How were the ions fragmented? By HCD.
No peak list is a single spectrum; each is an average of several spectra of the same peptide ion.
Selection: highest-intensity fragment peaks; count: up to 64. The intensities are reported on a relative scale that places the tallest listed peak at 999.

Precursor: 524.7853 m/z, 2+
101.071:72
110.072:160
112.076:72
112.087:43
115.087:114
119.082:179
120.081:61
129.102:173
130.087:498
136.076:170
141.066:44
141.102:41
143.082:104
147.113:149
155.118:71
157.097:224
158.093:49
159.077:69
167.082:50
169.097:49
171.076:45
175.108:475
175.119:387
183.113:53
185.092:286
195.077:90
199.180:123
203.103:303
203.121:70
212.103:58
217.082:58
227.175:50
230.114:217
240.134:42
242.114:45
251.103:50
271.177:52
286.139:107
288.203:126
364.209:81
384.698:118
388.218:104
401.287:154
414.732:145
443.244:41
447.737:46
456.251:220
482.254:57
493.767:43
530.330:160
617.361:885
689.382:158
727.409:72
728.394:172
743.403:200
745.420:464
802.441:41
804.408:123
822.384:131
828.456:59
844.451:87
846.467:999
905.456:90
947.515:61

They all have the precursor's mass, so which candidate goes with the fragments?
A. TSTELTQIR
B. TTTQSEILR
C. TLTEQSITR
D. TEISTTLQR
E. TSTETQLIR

Answer: B

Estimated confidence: firm, 99%
Ion assignments: {"101.071": "imm Q", "112.087": "imm R-NH3", "158.093": "y_1-NH3", "175.108": "a_2", "175.119": "y_1", "185.092": "b_2-H2O", "199.180": "internal IL-CO", "203.103": "b_2", "212.103": "internal TQ-H2O", "217.082": "internal SE", "227.175": "internal IL", "230.114": "internal TQ", "271.177": "y_2-NH3", "286.139": "b_3-H2O", "288.203": "y_2", "364.209": "y_6-H2O^2", "401.287": "y_3", "414.732": "y_7-H2O^2", "443.244": "internal SEIL", "530.330": "y_4", "617.361": "y_5", "727.409": "y_6-H2O", "728.394": "y_6-NH3", "745.420": "y_6", "828.456": "y_7-H2O", "846.467": "y_7", "947.515": "y_8"}